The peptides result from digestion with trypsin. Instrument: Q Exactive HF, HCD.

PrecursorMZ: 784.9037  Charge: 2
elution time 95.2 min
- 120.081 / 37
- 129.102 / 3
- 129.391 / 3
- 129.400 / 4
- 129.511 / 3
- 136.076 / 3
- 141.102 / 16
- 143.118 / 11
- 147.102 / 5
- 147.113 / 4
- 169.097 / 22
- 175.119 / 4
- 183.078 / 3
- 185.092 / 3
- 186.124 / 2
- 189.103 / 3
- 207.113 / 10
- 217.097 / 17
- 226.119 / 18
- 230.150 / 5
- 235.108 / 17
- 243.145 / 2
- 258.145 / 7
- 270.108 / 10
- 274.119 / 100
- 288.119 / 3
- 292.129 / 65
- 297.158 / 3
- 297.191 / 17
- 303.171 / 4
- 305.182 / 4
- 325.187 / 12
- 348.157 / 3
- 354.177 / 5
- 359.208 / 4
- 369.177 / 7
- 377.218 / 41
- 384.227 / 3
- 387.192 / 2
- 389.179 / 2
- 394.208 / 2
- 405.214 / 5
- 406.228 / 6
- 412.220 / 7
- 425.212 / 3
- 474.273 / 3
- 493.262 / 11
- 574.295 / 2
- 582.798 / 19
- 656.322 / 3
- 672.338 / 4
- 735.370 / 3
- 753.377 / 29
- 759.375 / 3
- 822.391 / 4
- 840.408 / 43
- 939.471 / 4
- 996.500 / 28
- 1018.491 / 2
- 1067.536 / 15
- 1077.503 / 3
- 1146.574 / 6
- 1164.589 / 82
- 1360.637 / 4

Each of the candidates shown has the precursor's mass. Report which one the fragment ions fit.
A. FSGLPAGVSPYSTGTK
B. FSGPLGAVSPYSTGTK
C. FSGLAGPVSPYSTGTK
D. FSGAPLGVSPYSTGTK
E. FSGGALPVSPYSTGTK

Chosen: A (FSGLPAGVSPYSTGTK). b and y ion matches: 15 for A, 12 for B, 13 for C, 11 for D and 10 for E.

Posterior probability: 99%
Marked peaks: immonium F = 120.081; y1-H2O = 129.102; immonium Y = 136.076; internal PA-CO = 141.102; y1 = 147.113; internal PA = 169.097; internal SP = 185.092; a2 = 207.113; b2-H2O = 217.097; internal PAG = 226.119; y2-H2O = 230.150; b2 = 235.108; internal SGL = 258.145; b3-H2O = 274.119; b3 = 292.129; y3 = 305.182; internal PAGV = 325.187; internal SPY = 348.157; a4 = 377.218; b4 = 405.214; y4 = 406.228; internal PAGVS = 412.220; y5 = 493.262; y12++ = 582.798; y6 = 656.322; y7-H2O = 735.370; y7 = 753.377; y8-H2O = 822.391; y8 = 840.408; y9 = 939.471; y10 = 996.500; y11 = 1067.536; y12-H2O = 1146.574; y12 = 1164.589